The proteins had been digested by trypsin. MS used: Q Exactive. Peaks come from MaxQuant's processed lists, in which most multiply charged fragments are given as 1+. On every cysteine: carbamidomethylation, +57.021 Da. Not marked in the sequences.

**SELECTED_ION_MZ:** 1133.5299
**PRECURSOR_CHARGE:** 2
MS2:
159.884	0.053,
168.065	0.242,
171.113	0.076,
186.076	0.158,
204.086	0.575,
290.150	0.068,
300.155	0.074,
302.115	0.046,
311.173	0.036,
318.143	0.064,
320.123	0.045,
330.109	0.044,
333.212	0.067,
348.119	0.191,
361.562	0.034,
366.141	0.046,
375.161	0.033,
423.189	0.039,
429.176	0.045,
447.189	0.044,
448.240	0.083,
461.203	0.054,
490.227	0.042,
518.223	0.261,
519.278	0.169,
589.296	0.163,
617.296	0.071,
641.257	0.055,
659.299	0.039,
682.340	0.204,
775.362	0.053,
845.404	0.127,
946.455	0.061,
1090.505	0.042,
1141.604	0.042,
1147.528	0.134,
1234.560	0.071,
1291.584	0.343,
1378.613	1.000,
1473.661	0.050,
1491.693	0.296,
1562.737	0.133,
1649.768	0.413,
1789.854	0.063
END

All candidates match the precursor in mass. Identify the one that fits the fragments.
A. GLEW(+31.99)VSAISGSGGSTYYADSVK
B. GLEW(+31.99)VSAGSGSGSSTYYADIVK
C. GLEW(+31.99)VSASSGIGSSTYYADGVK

Candidate A: GLEW(+31.99)VSAISGSGGSTYYADSVK.

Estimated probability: 90%
Peak identities:
- 171.11: b2+
- 290.15: W(+31.99)V-CO internal
- 300.16: b3+
- 318.14: W(+31.99)V internal
- 320.12: EW(+31.99)-CO internal
- 330.11: EW(+31.99)-H2O internal
- 333.21: y3+
- 348.12: EW(+31.99) internal
- 429.18: EW(+31.99)V-H2O internal
- 447.19: EW(+31.99)V internal
- 448.24: y4+
- 461.20: LEW(+31.99) internal
- 490.23: a4+
- 518.22: b4+
- 519.28: y5+
- 589.30: a5+
- 617.30: b5+
- 682.34: y6+
- 775.36: b7+
- 845.40: y7+
- 946.46: y8+
- 1090.51: y10+
- 1147.53: y11+
- 1234.56: y12+
- 1291.58: y13+
- 1378.61: y14+
- 1491.69: y15+
- 1562.74: y16+
- 1649.77: y17+